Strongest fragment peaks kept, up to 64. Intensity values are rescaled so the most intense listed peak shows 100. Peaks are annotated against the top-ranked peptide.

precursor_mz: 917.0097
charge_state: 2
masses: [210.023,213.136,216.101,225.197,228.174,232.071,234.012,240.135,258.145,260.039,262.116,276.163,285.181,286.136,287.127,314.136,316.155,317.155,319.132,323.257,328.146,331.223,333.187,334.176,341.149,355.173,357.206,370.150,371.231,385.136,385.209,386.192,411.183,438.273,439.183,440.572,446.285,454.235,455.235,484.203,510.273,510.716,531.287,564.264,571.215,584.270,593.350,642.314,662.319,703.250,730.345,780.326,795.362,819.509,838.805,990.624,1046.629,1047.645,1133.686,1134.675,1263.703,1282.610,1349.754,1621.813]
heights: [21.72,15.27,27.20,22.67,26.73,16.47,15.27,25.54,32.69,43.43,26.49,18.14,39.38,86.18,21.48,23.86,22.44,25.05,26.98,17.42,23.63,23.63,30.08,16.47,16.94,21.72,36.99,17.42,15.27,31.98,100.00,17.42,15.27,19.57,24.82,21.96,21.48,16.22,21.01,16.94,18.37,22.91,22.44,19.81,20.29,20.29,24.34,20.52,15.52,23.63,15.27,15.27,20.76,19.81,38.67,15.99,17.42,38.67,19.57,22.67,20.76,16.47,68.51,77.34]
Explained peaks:
  276.163 y2
  333.187 y3
  385.209 b4
  593.350 y5
  819.509 y7
  1046.629 y10
  1133.686 y11
  1349.754 y13
Proposed sequence: VVEGVSESGGIILFLGTR
Match confidence: good
Mods: none
Bond coverage: 8 of 17
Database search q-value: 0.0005
Source protein: Small ribosomal subunit protein uS2m (MRP4, P32902)
Location: 235-252
Organism: Saccharomyces cerevisiae
Observed mass: 1832.005 Da

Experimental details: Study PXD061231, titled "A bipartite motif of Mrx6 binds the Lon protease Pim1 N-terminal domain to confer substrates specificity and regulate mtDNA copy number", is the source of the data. Sample species: Saccharomyces cerevisiae. Experimental condition: material: mitochondria. The enzyme used for digestion was trypsin. The data come from impact II. The peak lists were processed by MaxQuant, which moves fragments of known charge to their 1+ m/z.